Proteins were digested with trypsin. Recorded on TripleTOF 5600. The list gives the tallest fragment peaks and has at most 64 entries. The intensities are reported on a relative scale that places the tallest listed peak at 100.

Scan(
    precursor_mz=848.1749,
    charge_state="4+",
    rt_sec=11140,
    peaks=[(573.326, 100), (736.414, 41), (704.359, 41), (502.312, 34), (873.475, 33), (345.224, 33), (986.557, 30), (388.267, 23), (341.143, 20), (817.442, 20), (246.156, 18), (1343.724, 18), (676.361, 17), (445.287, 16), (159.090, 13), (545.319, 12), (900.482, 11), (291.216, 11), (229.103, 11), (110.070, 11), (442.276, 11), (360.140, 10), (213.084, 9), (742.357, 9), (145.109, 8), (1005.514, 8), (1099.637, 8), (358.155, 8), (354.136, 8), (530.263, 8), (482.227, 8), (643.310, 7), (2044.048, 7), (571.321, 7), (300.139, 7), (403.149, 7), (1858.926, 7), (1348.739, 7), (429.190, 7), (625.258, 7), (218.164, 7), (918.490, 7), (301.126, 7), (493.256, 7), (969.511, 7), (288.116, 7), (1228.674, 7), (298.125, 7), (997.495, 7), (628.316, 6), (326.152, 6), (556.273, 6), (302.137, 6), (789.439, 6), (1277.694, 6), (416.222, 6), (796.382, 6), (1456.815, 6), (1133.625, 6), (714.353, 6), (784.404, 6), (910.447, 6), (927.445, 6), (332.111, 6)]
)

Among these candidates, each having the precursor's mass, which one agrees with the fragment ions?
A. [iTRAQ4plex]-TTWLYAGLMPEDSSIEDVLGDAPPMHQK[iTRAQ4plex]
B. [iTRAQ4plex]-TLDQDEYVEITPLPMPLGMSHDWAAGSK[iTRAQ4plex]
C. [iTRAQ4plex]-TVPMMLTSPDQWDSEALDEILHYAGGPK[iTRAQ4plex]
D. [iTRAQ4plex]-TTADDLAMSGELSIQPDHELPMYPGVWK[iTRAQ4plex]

(C)
Count of matched b and y ions: 2 for A, 2 for B, 20 for C and 2 for D.

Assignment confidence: high, 99%
Annotation: y1 at 291.216, y2 at 388.267, y3 at 445.287, y4 at 502.312, y6 at 736.414, y7 at 873.475, y8 at 986.557, y9 at 1099.637, y10 at 1228.674, y11 at 1343.724, y12 at 1456.815, y16 at 1858.926, b1 at 246.156, b2 at 345.224, b3 at 442.276, b4 at 573.326, b5 at 704.359, b6 at 817.442, b7 at 918.490, b8 at 1005.514, y8-NH3 at 969.511, b7-H2O at 900.482, a1 at 218.164, a5 at 676.361, int SEA at 288.116, int HY at 301.126, int DSE at 332.111, int PDQ at 341.143, int PMM at 360.140, int DSEA at 403.149, int HYAG at 429.190, Imm-H at 110.070, Imm-W at 159.090, tag ion at 145.109